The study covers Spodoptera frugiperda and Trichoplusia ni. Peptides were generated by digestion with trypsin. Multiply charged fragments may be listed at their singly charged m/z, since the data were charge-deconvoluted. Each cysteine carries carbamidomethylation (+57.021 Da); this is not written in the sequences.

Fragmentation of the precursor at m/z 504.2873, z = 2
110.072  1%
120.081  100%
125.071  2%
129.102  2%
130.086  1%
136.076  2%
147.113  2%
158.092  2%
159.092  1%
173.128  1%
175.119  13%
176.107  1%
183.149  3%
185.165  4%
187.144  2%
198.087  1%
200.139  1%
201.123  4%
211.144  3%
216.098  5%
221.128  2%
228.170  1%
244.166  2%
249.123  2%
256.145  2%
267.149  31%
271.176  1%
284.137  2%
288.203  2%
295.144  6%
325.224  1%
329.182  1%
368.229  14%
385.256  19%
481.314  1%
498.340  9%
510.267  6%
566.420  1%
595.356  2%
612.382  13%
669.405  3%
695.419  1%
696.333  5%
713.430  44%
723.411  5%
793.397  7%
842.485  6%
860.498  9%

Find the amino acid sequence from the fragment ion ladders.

Precursor m/z = 504.2873, charge = 2+, neutral mass = 1006.560 Da.

y-ion ladder, read starting at the C-terminus, from H2O plus a proton (19.018):
y1 175.119: +156.101 = R
y2 288.203: +113.084 = L/I
y3 385.256: +97.053 = P
y4 498.340: +113.084 = L/I
y5 612.382: +114.042 = N
y6 713.430: +101.048 = T
y7 860.498: +147.068 = F
Last y ion to MH+: 147.07 = F

The match is FFTNLPLR (calculated mass 1006.560 Da). Telling L from I takes more than these masses.

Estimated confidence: very likely
Next best: FFTNIPLR, long shot
Interpreted peaks under the best match:
imm F: 120.081
y1-NH3: 158.092
y1: 175.119
int(LP-CO): 183.149
int(TN-H2O): 198.087
int(LP): 211.144
int(TN): 216.098
int(FT-CO): 221.128
int(FT): 249.123
a2: 267.149
y2-NH3: 271.176
y2: 288.203
b2: 295.144
int(TNL): 329.182
y3-NH3: 368.229
y3: 385.256
y4-NH3: 481.314
y4: 498.340
y5-NH3: 595.356
y5: 612.382
y6-H2O: 695.419
y6: 713.430
y7-H2O: 842.485
y7: 860.498